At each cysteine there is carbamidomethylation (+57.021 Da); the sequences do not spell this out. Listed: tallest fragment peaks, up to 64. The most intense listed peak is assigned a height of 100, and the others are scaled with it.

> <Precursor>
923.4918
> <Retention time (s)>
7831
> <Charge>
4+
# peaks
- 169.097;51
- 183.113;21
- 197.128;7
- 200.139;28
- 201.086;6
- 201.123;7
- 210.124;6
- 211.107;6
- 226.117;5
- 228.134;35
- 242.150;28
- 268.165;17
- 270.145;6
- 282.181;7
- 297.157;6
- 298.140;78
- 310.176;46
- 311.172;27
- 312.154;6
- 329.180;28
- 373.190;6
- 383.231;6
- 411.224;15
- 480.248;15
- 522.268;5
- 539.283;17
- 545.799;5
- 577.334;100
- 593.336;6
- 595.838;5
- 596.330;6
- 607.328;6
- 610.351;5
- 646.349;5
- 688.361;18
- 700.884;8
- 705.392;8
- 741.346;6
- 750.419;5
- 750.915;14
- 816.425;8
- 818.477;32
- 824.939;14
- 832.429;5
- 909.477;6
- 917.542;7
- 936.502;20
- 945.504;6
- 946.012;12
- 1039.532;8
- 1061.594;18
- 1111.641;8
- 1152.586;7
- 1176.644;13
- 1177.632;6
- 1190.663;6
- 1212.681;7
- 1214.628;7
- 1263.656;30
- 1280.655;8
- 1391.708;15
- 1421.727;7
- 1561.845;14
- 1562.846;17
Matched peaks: 310.176 = y2+, 577.334 = y5+, 705.392 = y6+, 818.477 = y7+, 917.542 = y8+, 1061.594 = y10+, 1263.656 = y12+, 1391.708 = y13+, 228.134 = b2+, 329.180 = b3+, 610.351 = b6+, 824.939 = b15++, 945.504 = b17++, 1214.628 = b22++, 688.361 = y6-NH3+, 210.124 = b2-H2O+, 211.107 = b2-NH3+, 311.172 = b3-H2O+, 312.154 = b3-NH3+, 480.248 = b5-NH3+, 593.336 = b6-NH3+, 936.502 = b9-NH3+, 700.884 = b13-H2O++, 750.419 = b14-H2O++, 750.915 = b14-NH3++, 816.425 = b15-NH3++, 200.139 = a2+, 169.097 = PA internal, 183.113 = VT-H2O internal, 201.086 = AE internal, 201.123 = VT internal, 226.117 = QP internal, 242.150 = LQ internal, 268.165 = PAV internal, 270.145 = TPA internal, 282.181 = PAI internal, 297.157 = QPA internal, 298.140 = PAE internal, 373.190 = MLQ internal, 383.231 = TPAI internal, 411.224 = PAEI internal, 539.283 = PAEIQ internal, 946.012 = b17++ isotope
Putative IDs:
1) QVTPAIIETVTHQVMLQPAEIQSDGSVLQPAVYK, probability 90%
PTMs: none; Elemental formula: C164H268N42O52S; Cleavages seen: 13 of 33; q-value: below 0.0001; From protein: Lipoprotein, putative (SPO1349, Q5LTR4); Protein positions: 54-87; Taxon: Ruegeria pomeroyi; Residues the ladder does not order: Q1-V2, P4-I6, I7-M15, L16-Q17, P18-I21, S23-D24, G25-S26, P30-V32, Y33-K34

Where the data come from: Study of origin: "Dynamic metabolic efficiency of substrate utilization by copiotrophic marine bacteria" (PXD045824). Species in the dataset: Alteromonas macleodii and Ruegeria pomeroyi DSS-3. Recorded for this sample: strain: DSS-3; material: cells; medium: acetate. The peptides result from digestion with trypsin. Measured on Orbitrap Fusion.